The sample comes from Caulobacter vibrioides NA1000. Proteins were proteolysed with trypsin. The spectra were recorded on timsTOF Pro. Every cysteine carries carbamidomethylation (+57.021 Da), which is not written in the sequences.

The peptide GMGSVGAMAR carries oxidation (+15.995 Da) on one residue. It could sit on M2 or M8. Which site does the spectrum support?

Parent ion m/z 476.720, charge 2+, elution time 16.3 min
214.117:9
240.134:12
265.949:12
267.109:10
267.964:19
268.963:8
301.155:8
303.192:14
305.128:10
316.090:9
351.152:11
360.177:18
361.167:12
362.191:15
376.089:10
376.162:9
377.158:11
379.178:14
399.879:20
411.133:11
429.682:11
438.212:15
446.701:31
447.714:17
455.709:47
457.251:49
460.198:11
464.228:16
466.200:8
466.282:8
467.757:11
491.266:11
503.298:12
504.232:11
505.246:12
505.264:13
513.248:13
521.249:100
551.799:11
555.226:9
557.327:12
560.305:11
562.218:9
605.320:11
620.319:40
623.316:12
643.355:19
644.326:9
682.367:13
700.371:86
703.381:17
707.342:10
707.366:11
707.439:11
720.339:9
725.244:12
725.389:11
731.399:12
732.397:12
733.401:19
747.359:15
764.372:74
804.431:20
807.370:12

With the modification on M8 there is a fit to y5+ at 521.249, y6+ at 620.319 and y8+ at 764.372; with it on M2 there is not. Site = M8; peptide = GMGSVGAM(+15.99)AR.

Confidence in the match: near certain
Fragment annotation: 464.228 (y4+), 521.249 (y5+), 620.319 (y6+), 764.372 (y8+), 376.162 (y3-NH3+), 457.251 (y5-CH4SO+), 643.355 (y7-CH4SO+), 700.371 (y8-CH4SO+)